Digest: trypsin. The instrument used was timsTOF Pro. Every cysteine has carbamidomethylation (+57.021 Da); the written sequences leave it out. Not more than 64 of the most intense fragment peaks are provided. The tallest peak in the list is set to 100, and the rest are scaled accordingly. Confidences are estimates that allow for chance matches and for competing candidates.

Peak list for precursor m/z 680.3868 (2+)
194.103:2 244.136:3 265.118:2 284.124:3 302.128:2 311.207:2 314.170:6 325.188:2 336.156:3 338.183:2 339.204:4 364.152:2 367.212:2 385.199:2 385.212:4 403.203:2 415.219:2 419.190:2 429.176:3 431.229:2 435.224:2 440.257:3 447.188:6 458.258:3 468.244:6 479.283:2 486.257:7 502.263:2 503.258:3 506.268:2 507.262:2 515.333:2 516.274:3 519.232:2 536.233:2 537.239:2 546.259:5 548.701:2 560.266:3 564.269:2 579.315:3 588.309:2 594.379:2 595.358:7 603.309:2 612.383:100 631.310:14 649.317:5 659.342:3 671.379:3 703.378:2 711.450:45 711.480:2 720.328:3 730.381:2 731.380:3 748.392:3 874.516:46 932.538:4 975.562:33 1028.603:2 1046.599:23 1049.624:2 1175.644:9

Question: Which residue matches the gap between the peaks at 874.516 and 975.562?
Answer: The gap equals 101.046 and corresponds to threonine (T), which has a residue mass of 101.048.

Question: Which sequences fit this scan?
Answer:
* ALEATYVPLQVR (confidence 99%)

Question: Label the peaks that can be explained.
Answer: y5 at 612.383, y7 at 874.516, y6 at 711.450, y8 at 975.562, y9 at 1046.599, b6-18 at 631.310, y10 at 1175.644, y5-17 at 595.358, b5 at 486.257, b5-18 at 468.244, b3 at 314.170, b6 at 649.317, b4 at 385.212, int. PLQ at 339.204, int. ATY at 336.156, a5 at 458.258, precursor-18(2+) at 671.379, y10-18(2+) at 579.315, b7 at 748.392, b7-18 at 730.381, int. ATYV at 435.224, y9-18 at 1028.603, int. TY at 265.118, int. LEAT at 415.219, y4 at 515.333, y8-18(2+) at 479.283

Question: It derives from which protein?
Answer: Cytosol aminopeptidase domain-containing protein (EDS130_LOCUS425, A0A813MM27, Adineta ricciae), residues 135 to 146 (other genes whose proteins hold it: 1).

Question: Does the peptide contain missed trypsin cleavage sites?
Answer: None were missed.

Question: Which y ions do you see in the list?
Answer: y4, y5, y6, y7, y8, y9 and y10.